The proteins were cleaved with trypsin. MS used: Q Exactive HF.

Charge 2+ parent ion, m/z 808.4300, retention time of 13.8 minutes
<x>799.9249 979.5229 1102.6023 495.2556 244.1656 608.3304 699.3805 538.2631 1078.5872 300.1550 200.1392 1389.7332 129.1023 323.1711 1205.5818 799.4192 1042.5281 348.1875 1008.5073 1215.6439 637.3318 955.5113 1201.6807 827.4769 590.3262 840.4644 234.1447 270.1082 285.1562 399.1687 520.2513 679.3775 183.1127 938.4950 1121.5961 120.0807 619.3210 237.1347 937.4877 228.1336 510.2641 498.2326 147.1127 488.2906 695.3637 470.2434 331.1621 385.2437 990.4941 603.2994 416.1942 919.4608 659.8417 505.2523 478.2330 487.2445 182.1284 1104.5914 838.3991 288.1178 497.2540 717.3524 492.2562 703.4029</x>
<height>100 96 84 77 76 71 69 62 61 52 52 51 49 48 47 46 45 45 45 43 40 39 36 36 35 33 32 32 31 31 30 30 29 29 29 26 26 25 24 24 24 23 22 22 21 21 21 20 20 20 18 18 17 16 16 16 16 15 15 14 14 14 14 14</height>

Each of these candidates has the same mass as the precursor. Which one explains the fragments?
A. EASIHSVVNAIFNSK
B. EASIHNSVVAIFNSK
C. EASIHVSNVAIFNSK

It's C: EASIHVSNVAIFNSK. The matched b and y ions number 13 for A, 14 for B and 16 for C.

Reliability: 90%
Explained peaks:
ion	m/z
imm(F)	120.0807
y1-H2O	129.1023
y1	147.1127
y2	234.1447
int. HV	237.1347
b3-H2O	270.1082
int. NVA	285.1562
b3	288.1178
y3-NH3	331.1621
y3	348.1875
y4-NH3	478.2330
y4	495.2556
a5	510.2641
b5-H2O	520.2513
b5	538.2631
y5-H2O	590.3262
y5	608.3304
b6-H2O	619.3210
b6	637.3318
y6	679.3775
y13-H2O(2+)	699.3805
parent-H2O(2+)	799.4192
parent-NH3(2+)	799.9249
b8	838.3991
b9-H2O	919.4608
b9	937.4877
y9	979.5229
b10-H2O	990.4941
b10	1008.5073
y10	1078.5872
b11	1121.5961
y11	1215.6439